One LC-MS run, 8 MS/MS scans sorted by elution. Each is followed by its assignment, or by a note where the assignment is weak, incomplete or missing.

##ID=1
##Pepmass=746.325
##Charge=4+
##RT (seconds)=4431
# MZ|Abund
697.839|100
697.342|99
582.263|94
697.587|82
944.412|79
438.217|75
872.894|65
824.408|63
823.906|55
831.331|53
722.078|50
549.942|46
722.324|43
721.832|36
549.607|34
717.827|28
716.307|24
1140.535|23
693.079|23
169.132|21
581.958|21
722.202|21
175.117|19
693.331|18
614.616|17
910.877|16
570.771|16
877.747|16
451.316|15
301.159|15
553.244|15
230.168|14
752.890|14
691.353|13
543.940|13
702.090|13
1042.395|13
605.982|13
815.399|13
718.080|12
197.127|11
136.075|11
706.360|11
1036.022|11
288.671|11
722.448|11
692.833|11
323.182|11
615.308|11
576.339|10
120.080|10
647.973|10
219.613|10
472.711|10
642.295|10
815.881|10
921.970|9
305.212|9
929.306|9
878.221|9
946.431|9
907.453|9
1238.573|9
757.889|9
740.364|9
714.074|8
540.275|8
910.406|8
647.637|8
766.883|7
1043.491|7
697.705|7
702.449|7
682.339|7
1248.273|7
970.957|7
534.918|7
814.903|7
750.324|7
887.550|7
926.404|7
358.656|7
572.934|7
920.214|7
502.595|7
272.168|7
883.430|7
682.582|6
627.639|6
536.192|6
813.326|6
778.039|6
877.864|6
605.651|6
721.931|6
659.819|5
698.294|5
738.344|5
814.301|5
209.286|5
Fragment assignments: 175.117 y1 | 536.192 y4 | 929.306 y7 | 1042.395 y8 | 698.294 y18^3 | 576.339 b2 | 288.671 b2^2 | 815.881 b11^2 | 872.894 b12^2 | 582.263 b12^3 | 614.616 b13^3 | 970.957 b14^2 | 647.637 b14^3 | 778.039 b17^3 | 301.159 y3-H3PO4 | 438.217 y4-H3PO4 | 219.613 y4-H3PO4^2 | 553.244 y5-H3PO4 | 716.307 y6-H3PO4 | 358.656 y6-H3PO4^2 | 831.331 y7-H3PO4 | 944.412 y8-H3PO4 | 472.711 y8-H3PO4^2 | 1043.491 y9-H3PO4 | 1140.535 y10-H3PO4 | 570.771 y10-H3PO4^2 | 323.182 b3-H3PO4^2 | 907.453 b5-H3PO4 | 750.324 b10-H2O^2 | 766.883 b11-H3PO4^2 | 823.906 b12-H3PO4^2 | 921.970 b14-H3PO4^2 | 1036.022 b16-H3PO4^2 | 721.832 parent-H3PO4^4 | 169.132 internal PV-CO | 197.127 internal PV | 120.080 immonium F | 136.075 immonium Y | 305.212 whole tag | 647.973 b14^3 M+1 | 722.078 parent-H3PO4^4 M+1 | 722.324 parent-H3PO4^4 M+2 | 824.408 b12-H3PO4^2 M+1
Putative peptide: [TMTpro]-RDS[Phospho]FDDRGPSLNPVLDYDHGS[Phospho]R 95%
Cleavages seen: 10 of 21

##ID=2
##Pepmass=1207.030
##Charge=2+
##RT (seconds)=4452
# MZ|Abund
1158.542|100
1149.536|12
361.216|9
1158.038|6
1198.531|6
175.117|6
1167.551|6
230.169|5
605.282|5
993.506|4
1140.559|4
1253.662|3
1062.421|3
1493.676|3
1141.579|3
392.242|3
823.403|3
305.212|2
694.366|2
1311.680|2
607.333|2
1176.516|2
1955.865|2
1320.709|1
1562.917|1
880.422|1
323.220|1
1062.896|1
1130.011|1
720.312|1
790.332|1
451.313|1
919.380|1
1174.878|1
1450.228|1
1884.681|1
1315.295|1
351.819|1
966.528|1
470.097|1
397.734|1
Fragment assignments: 175.117 y1 | 361.216 y3 | 605.282 y5 | 720.312 y6 | 392.242 b1 | 607.333 b3 | 694.366 b4 | 823.403 b5 | 880.422 b6 | 993.506 b7 | 1253.662 b9 | 1062.421 y10-H3PO4 | 1158.038 parent-H3PO4^2 | 305.212 whole tag
Putative peptide: [TMTpro]-SSQSEGIFLGS[Phospho]ESDEDSVR 55% / [TMTpro]-SSQSEGIFLGSES[Phospho]DEDSVR 45%
Too few site-determining ions to place the modification firmly.

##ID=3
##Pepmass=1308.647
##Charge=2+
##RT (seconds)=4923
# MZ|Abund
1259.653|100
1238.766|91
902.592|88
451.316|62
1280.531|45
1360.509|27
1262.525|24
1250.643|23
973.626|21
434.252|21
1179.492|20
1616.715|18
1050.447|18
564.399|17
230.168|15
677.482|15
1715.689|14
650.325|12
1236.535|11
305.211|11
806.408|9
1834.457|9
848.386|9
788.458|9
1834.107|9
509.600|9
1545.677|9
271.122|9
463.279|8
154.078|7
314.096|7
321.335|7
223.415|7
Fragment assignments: 451.316 y1 | 564.399 y2 | 677.482 y3 | 902.592 y5 | 973.626 y6 | 1238.766 y9 | 434.252 b1 | 650.325 b3 | 848.386 b5-H2O | 1050.447 b7-H3PO4 | 1179.492 b8-H3PO4 | 1280.531 b9-H3PO4 | 1360.509 b9-H2O | 1545.677 b12-H3PO4 | 1616.715 b13-H3PO4 | 1259.653 parent-H3PO4^2 | 305.211 whole tag
Putative peptide: [TMTpro]-ESESES[Phospho]DETPPAAPQLIK[TMTpro] 50% / [TMTpro]-ESES[Phospho]ESDETPPAAPQLIK[TMTpro] 45%
Too few site-determining ions to place the modification firmly.

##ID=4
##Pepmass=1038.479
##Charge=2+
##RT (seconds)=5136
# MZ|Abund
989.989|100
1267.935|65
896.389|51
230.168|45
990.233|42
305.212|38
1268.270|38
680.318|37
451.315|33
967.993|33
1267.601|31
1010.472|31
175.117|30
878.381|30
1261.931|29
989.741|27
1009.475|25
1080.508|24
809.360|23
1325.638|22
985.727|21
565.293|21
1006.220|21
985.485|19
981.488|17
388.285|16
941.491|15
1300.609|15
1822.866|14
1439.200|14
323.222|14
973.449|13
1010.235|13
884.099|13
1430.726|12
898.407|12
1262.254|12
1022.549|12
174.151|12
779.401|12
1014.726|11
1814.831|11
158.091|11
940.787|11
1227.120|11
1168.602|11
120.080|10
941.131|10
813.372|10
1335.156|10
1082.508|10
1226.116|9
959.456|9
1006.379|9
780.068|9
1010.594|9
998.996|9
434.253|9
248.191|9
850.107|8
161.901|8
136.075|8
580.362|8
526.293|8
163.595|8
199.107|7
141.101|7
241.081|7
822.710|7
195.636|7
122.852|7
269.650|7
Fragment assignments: 175.117 y1 | 1267.601 y10 | 434.253 b1 | 565.293 b2 | 809.360 b4 | 896.389 b5 | 158.091 y1-NH3 | 878.381 b5-H2O | 305.212 whole tag
Putative peptide: [TMTpro]-EMEDSNRNS[Phospho]IVELR 70% / [TMTpro]-EMEDS[Phospho]NRNSIVELR 15%
Too few site-determining ions to place the modification firmly.

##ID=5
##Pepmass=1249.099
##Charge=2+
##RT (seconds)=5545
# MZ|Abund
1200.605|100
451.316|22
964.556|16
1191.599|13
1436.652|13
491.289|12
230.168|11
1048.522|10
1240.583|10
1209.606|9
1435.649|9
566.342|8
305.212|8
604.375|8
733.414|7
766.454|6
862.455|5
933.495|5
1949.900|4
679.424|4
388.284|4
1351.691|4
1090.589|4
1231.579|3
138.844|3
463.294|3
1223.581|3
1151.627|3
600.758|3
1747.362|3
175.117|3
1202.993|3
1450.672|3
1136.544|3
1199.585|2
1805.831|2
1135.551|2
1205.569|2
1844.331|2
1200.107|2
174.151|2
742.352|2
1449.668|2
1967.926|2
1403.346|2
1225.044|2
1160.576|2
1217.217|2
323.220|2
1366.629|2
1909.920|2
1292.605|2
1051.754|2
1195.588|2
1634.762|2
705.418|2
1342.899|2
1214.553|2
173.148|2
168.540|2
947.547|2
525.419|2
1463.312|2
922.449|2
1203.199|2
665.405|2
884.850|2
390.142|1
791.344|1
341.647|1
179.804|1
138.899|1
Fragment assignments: 451.316 y1 | 566.342 y2 | 679.424 y3 | 766.454 y4 | 964.556 y6 | 1449.668 y11 | 491.289 b1 | 604.375 b2 | 733.414 b3 | 862.455 b4 | 933.495 b5 | 1048.522 b6 | 1135.551 b7 | 1366.629 b10 | 1090.589 y8-H3PO4 | 1351.691 y11-H3PO4 | 1435.649 b11-H3PO4 | 463.294 a1 | 705.418 a3 | 1200.107 parent-H3PO4^2 | 1240.583 parent-NH3^2 | 305.212 whole tag | 1136.544 b7 M+1 | 1436.652 b11-H3PO4 M+1 | 1450.672 y11 M+1
Putative peptide: [TMTpro]-WLEEADSSSGS[Phospho]PTSIDK[TMTpro] 98%
Cleavages seen: 13 of 16

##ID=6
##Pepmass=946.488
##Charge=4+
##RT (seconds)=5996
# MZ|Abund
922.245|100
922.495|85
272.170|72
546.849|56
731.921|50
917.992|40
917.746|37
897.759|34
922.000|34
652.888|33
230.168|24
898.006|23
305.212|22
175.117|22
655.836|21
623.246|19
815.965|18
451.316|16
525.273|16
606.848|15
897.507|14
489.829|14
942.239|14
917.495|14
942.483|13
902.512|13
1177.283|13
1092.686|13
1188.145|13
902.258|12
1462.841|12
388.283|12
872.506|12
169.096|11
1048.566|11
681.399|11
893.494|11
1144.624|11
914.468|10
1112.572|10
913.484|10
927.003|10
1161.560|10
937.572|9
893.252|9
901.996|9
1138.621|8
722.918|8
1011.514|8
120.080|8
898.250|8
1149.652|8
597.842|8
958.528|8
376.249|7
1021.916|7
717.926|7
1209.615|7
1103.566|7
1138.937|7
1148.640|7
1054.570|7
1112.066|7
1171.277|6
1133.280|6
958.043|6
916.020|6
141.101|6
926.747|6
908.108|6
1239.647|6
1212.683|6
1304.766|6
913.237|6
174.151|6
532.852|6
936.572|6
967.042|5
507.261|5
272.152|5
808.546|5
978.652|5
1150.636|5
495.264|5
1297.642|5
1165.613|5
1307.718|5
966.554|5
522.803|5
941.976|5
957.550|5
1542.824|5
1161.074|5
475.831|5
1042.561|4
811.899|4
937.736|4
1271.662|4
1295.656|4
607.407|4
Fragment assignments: 175.117 y1 | 272.170 y2 | 623.246 y5 | 655.836 y9^2 | 897.759 y23^3 | 376.249 b1 | 808.546 b2 | 978.652 b4 | 489.829 b4^2 | 1092.686 b5 | 546.849 b5^2 | 1304.766 b7 | 652.888 b7^2 | 681.399 b8^2 | 1462.841 b9 | 731.921 b9^2 | 815.965 b11^2 | 872.506 b12^2 | 916.020 b13^2 | 966.554 b14^2 | 1171.277 b26^3 | 525.273 y5-H3PO4 | 522.803 y7-H3PO4^2 | 1212.683 y9-H3PO4 | 606.848 y9-H3PO4^2 | 1112.066 y19-H3PO4^2 | 722.918 b9-H2O^2 | 957.550 b14-H2O^2 | 958.043 b14-NH3^2 | 1144.624 b18-H2O^2 | 1188.145 b19-H3PO4^2 | 922.000 parent-H3PO4^4 | 941.976 parent-H2O^4 | 942.239 parent-NH3^4 | 141.101 internal PA-CO | 169.096 internal PA | 120.080 immonium F | 305.212 whole tag | 922.245 parent-H3PO4^4 M+1 | 922.495 parent-H3PO4^4 M+2 | 942.483 parent-NH3^4 M+1 | 1112.572 y19-H3PO4^2 M+1
Putative peptide: [TMTpro]-AK[TMTpro]GLNPDGTPALSTLGGFS[Phospho]PASK[TMTpro]PSS[Phospho]PR 90% / [TMTpro]-AK[TMTpro]GLNPDGTPALSTLGGFS[Phospho]PASK[TMTpro]PS[Phospho]SPR 5%
Too few site-determining ions to place the modification firmly.
Cleavages seen: 15 of 27

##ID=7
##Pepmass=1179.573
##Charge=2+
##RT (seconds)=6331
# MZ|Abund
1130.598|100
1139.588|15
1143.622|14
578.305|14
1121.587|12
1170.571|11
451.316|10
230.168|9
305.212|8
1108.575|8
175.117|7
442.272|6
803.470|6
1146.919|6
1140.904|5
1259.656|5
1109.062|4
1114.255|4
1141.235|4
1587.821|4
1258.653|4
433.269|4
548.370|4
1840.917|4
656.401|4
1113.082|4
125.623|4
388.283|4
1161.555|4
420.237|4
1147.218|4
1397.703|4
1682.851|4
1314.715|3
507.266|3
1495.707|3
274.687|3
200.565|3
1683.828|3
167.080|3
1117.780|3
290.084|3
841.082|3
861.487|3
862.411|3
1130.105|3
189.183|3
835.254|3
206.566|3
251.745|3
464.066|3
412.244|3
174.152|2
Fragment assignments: 175.117 y1 | 442.272 y4 | 656.401 y6 | 803.470 y7 | 1130.598 y10 | 1495.707 y13 | 420.237 b1 | 507.266 b2 | 578.305 b3 | 1682.851 y16-H3PO4 | 1840.917 y18-H3PO4 | 1170.571 parent-H2O^2 | 305.212 whole tag
Putative peptide: [TMTpro]-DSAPSTPTS[Phospho]PTEFLTPGLR 95%
Cleavages seen: 9 of 18

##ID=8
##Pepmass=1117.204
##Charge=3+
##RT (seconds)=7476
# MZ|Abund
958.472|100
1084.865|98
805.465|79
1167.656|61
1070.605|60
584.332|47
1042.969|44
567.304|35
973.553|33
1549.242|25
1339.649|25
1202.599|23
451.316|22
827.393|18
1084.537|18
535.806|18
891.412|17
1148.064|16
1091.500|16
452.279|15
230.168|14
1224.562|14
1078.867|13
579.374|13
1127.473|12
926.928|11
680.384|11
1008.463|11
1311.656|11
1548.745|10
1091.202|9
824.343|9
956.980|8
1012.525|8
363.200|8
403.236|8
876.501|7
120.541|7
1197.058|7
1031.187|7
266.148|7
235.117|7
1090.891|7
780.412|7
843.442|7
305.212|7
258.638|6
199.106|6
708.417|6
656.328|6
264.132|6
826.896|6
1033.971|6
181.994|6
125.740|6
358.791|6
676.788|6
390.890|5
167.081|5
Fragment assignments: 451.316 y1 | 579.374 y2 | 708.417 y3 | 805.465 y4 | 403.236 y4^2 | 876.501 y5 | 973.553 y6 | 1070.605 y7 | 535.806 y7^2 | 1167.656 y8 | 584.332 y8^2 | 452.279 b1 | 567.304 b2 | 680.384 b3 | 843.442 b4 | 958.472 b5 | 1202.599 b7 | 1339.649 b8 | 826.896 b11^2 | 891.412 b12^2 | 926.928 b13^2 | 1008.463 b14^2 | 956.980 y15-H3PO4^2 | 1042.969 b15-H3PO4^2 | 1091.500 b16-H3PO4^2 | 1311.656 a8 | 1084.537 parent-H3PO4^3 | 199.106 internal PT | 235.117 internal HP | 266.148 internal PPA | 363.200 internal PPPA | 305.212 whole tag
Putative peptide: [TMTpro]-FDIYDPFHPTDEAYS[Phospho]PPPAPEQK[TMTpro] 99%
Cleavages seen: 19 of 22

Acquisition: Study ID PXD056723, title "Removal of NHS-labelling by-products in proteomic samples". The study's record names Homo sapiens and Bos taurus. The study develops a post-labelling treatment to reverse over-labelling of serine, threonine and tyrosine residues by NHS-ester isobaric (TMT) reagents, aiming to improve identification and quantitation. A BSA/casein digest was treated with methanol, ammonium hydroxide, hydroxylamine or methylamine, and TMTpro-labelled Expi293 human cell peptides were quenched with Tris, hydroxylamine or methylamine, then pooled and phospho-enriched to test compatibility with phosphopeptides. Recorded for this sample: strain: Expi293; material: cell line tryptic peptides; treatment: pooled quench conditions; extract: phosphopeptide enriched (Zr IMAC); pooled channels: Tris, hydroxylamine, methylamine quench. Enzymatic digestion was performed using trypsin. Setup: Orbitrap Ascend, HCD.